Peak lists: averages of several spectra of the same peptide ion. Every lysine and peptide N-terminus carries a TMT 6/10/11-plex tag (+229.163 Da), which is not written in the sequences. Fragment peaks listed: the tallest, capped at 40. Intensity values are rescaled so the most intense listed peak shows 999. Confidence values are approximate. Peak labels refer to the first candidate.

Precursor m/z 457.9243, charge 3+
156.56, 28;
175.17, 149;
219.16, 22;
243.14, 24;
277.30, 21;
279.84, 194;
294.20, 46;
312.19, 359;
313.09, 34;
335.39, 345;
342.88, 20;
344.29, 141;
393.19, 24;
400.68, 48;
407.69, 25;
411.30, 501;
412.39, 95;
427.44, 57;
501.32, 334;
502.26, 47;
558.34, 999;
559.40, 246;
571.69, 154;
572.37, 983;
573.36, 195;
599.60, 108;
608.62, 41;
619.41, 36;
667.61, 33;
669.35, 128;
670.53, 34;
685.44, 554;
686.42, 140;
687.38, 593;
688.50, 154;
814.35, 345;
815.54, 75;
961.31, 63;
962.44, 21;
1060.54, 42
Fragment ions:
558.34: y4+
572.37: b4+
687.38: y5+
685.44: b5+
411.30: y3+
312.19: y2+
335.39: y5-H2O++
814.35: b6+
501.32: b3+
559.40: y4+ iso1
573.36: b4+ iso1
279.84: y4++
688.50: y5+ iso1
175.17: y1+
344.29: y5++
686.42: b5+ iso1
669.35: y5-H2O+
599.60: b9++
412.39: y3+ iso1
815.54: b6+ iso1
427.44: y7-H2O++
400.68: y6++
502.26: b3+ iso1
294.20: y2-H2O+
1060.54: b8+
670.53: y5-H2O+ iso1
156.56: y2++
407.69: b6++
393.19: y3-H2O+
Peptide: VGDALEFVHR 0.99
Modified residues: only the fixed ones
Chemical formula: C59[13C]4H99N16[15N]O17
Matched intensity: 94%
Bonds covered: 7 of 9
Residues the ladder does not order: V1-D3

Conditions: This one is from Zea mays. Fragmentation used: CID. Expect fragment mass errors of up to 0.5 m/z.